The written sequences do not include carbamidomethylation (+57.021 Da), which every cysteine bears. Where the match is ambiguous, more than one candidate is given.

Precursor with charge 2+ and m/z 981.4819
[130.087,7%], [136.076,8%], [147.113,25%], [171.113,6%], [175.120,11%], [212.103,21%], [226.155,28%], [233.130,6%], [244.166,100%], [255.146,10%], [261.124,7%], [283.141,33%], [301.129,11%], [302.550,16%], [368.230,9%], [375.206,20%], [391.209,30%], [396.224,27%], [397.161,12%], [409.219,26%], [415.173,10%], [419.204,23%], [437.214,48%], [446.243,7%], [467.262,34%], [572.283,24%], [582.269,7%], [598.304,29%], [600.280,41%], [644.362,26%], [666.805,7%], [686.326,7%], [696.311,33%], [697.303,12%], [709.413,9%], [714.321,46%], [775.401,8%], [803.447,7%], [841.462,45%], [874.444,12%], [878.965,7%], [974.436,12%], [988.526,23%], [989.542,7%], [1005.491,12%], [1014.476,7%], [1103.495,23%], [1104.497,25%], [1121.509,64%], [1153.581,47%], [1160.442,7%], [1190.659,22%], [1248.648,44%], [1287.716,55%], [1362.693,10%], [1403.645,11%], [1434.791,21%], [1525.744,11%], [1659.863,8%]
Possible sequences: {"EGLHYNPYFPGGAIAMPK": "99%"}
Modifications: none
Formula: C92H132N22O24S
Bond coverage: 11 of 17
Organism: Cajanus cajan
Neutral mass: 1960.949 Da
Order not shown by the fragments: E1-H4, P7-Y8, P10-G12
Ions assigned:
mz,ion
147.113,y(1)
244.166,y(2)
375.206,y(3)
446.243,y(4)
841.462,y(9)
988.526,y(10)
1248.648,y(12)
1362.693,y(13)
1525.744,y(14)
437.214,b(4)
600.280,b(5)
714.321,b(6)
974.436,b(8)
1121.509,b(9)
666.805,b(12) 2+
1403.645,b(13)
130.087,y(1)-NH3
226.155,y(2)-H2O
419.204,b(4)-H2O
582.269,b(5)-H2O
696.311,b(6)-H2O
697.303,b(6)-NH3
1103.495,b(9)-H2O
409.219,a(4)
572.283,a(5)
686.326,a(6)
171.113,int(GL)
212.103,int(NP)
233.130,int(PY-CO)
261.124,int(PY)
283.141,int(PGGA)
301.129,int(HY)
396.224,int(PGGAI)
415.173,int(HYN)
467.262,int(PGGAIA)
136.076,immonium Y
1104.497,b(9)-H2O M+1
Likely interfering peptide: AATDAVFPPGIVDVHGIQR/2 at m/z 982.02, with y(1) 175.120, y(6) 709.413, y(11) 1190.659, y(12) 1287.716, y(13) 1434.791

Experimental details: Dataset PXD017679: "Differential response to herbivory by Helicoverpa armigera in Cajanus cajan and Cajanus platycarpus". Species sampled: Cajanus cajan. Recorded for this sample: material: leaf. Protein cleavage by trypsin. Acquisition instrument: Q Exactive HF.